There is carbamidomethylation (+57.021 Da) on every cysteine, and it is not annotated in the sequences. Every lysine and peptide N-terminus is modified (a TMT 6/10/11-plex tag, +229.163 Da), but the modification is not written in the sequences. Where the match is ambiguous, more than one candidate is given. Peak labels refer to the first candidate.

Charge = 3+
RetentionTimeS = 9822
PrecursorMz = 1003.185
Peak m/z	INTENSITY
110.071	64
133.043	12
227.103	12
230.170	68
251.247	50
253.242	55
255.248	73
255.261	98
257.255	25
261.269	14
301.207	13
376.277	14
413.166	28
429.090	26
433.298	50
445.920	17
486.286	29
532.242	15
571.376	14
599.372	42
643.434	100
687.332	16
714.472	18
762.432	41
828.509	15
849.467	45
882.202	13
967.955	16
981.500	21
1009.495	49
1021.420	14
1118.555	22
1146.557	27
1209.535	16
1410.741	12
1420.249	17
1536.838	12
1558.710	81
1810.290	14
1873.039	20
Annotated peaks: 376.28: y1 +K | 433.30: y2 +G | 643.43: y4 +PI | 714.47: y5 +A | 828.51: y6 +N | 301.21: b1 +A | 486.29: b3 +AN | 599.37: b4 +L | 762.43: b5 +Y | 849.47: b6 +S | 1009.50: b7 +C | 1146.56: b8 +H | 1558.71: b12 | 571.38: a4 | 981.50: a7 | 1118.56: a8 | 227.10: PE internal | 413.17: PEAD internal | 110.07: Imm-H | 133.04: Imm-C(cam) | 230.17: cleaved tag
Assignment: AANLYSCHPEADFLDFVNAPIGK
Estimated confidence: firm
Close rivals: none
Mods: only the fixed ones
Formula: C131[13C]8H209N31[15N]2O39S
Calculated monoisotopic mass: 3006.5315 Da
Share of listed intensity explained: 59%
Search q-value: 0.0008
Protein: Hydroxyacid-oxoacid transhydrogenase, mitochondrial (A0A3Q2EES6)

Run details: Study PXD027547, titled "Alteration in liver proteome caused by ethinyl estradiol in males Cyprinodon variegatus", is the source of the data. Sample from Cyprinodon variegatus. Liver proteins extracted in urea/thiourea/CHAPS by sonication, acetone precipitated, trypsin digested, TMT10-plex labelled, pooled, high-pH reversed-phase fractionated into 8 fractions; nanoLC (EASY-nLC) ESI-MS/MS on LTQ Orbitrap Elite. Sample conditions: run type: fraction series; material: liver; sex: male; TMT mix: 5 ethinyl estradiol 100 ng/L pools and 5 solvent control (DMSO) pools; time: 7 days exposure. The enzyme used for digestion was trypsin. Tandem mass spectra were obtained on LTQ Orbitrap Elite.